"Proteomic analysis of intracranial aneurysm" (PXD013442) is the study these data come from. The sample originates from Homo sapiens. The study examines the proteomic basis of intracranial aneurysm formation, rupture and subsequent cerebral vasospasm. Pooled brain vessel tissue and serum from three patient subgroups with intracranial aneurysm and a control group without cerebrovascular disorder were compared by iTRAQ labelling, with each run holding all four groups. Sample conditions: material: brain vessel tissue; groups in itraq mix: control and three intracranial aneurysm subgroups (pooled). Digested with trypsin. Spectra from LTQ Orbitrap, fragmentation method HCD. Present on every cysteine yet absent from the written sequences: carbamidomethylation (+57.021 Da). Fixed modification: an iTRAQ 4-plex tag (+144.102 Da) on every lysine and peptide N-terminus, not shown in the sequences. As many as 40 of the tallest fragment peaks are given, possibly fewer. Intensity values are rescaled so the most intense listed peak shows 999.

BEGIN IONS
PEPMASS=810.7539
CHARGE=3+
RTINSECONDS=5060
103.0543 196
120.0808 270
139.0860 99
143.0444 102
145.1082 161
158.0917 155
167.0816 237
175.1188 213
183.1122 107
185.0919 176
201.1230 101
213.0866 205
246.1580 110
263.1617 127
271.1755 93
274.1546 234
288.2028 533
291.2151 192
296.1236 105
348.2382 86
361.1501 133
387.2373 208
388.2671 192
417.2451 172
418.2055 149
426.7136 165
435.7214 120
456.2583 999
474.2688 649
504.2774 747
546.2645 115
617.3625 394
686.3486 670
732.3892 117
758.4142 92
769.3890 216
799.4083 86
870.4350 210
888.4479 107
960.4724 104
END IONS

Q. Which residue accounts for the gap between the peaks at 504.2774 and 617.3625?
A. The gap is 113.0851, which matches leucine or isoleucine (L/I), residue mass 113.0841.

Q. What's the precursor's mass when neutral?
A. The value is 2429.240 Da, the product of (m/z − 1.00728) and 3.

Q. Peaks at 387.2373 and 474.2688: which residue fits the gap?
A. It works out to 87.0315, which fits serine (S) (residue mass 87.0320).

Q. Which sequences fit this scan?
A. EISPDTTLLDLQNNDISELR - near certain, 99%

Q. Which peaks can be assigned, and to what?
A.
145.1082  cleaved tag
158.0917  y1-NH3+
167.0816  int(SP-H2O)
175.1188  y1+
183.1122  int(IS-H2O)
185.0919  int(SP)
201.1230  int(IS)
213.0866  int(PD)
246.1580  a1+
271.1755  y2-NH3+
274.1546  b1+
288.2028  y2+
387.2373  b2+
417.2451  y3+
456.2583  b3-H2O+
474.2688  b3+
504.2774  y4+
617.3625  y5+
686.3486  b5+
732.3892  y6+
769.3890  b6-H2O+
870.4350  b7-H2O+
888.4479  b7+
960.4724  y8+

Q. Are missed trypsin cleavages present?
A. Zero.

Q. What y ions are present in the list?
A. y1, y2, y3, y4, y5, y6 and y8.

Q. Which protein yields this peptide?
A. Biglycan (BGN, P21810), residues 87 to 106.